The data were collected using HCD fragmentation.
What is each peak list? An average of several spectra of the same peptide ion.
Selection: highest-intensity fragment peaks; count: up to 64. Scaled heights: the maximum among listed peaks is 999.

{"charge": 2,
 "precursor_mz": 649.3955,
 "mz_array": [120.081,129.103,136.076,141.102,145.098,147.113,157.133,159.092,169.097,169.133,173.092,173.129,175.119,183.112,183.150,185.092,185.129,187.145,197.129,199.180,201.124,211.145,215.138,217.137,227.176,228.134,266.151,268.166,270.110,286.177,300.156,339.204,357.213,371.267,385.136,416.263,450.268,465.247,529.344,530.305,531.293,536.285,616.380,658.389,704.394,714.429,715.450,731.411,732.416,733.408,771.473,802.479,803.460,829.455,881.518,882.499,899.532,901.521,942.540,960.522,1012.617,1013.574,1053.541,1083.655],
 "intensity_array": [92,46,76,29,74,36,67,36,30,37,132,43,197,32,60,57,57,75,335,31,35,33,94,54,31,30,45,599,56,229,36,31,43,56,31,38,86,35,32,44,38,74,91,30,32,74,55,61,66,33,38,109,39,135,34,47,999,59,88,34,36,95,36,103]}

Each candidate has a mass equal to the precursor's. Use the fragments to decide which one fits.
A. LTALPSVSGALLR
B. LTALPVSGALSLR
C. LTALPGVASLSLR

A - LTALPSVSGALLR.

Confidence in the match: 0.99
Marked peaks:
int TA-CO 145.098
int AL-CO 157.133
int TA 173.092
y1 175.119
int LP-CO 183.150
int PS 185.092
int AL 185.129
a2 187.145
b2-H2O 197.129
int LL-CO 199.180
int LP 211.145
b2 215.138
int LL 227.176
b3-H2O 268.166
b3 286.177
y9 2+ 450.268
y5 529.344
y6 616.380
y7 715.450
y8 802.479
y9-H2O 881.518
y9-NH3 882.499
y9 899.532
y10 1012.617
y11 1083.655